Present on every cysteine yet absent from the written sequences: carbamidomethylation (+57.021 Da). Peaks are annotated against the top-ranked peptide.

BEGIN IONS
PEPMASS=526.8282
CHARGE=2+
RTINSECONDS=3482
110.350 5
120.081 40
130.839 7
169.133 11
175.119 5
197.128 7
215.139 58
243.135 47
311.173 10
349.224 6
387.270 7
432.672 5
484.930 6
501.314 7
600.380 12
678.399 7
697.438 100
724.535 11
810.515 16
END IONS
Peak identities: {"175.12": "y1 +R", "387.27": "y3 +LV", "501.31": "y4 +N", "600.38": "y5 +V", "697.44": "y6 +P", "349.22": "y6++", "810.52": "y7 +L", "243.14": "b2 +IE", "215.14": "a2", "169.13": "int. PV-CO", "197.13": "int. PV", "311.17": "int. PVN"}
Likeliest peptide: IELPVNLVR
Probability correct: 99%
Not ruled out: none found
Mods: none
Theoretical neutral mass: 1051.6390 Da
Intensity explained: 78%
Measured neutral mass: 1051.642 Da

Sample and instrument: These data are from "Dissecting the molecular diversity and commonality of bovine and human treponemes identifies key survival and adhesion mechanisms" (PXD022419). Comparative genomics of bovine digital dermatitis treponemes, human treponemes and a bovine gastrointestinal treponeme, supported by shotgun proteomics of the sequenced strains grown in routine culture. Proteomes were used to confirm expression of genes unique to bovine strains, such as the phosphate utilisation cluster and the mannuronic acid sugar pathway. Sample details: material: cell pellet. Digest: trypsin. Instrument used: Q Exactive.